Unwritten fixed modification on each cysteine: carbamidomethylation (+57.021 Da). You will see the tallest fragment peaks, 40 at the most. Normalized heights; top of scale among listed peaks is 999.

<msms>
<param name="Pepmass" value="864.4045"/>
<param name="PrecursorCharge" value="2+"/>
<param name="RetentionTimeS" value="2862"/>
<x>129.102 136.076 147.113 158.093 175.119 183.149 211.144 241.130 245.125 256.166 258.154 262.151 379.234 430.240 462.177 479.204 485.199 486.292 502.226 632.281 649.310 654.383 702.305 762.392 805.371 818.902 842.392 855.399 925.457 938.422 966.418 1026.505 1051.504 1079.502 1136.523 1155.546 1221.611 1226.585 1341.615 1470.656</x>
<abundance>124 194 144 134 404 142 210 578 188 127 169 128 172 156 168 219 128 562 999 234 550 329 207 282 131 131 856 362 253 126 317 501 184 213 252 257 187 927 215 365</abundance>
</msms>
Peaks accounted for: 175.119 (y1), 262.151 (y2), 479.204 (y4), 649.310 (y6), 762.392 (y7), 925.457 (y8), 1026.505 (y9), 1155.546 (y10), 1226.585 (y11), 1341.615 (y12), 1470.656 (y13), 258.154 (b2), 502.226 (b4), 702.305 (b6), 966.418 (b8), 1079.502 (b9), 1136.523 (b10), 158.093 (y1-NH3), 245.125 (y2-NH3), 462.177 (y4-NH3), 632.281 (y6-NH3), 805.371 (y14-NH3²⁺), 241.130 (b2-NH3), 485.199 (b4-NH3), 938.422 (a8), 1051.504 (a9), 855.399 (p-H2O²⁺), 136.076 (imm(Y))
What it could be:
#1 TREDAETYIGLGCSR: confident
Mods: only the fixed ones
Calculated monoisotopic mass: 1726.7944 Da
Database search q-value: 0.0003
Protein match: Deoxyribose-phosphate aldolase (deoC, Q73QJ5)
Observed mass: 1726.794 Da
Residues the ladder does not order: T1-R2, G12-C13

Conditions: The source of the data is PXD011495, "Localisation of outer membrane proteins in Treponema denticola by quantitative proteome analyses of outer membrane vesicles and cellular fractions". The sample comes from Treponema denticola ATCC 35405. Recorded for this sample: strain: ATCC 35405. Proteolysis: trypsin. Instrument: Q Exactive, HCD.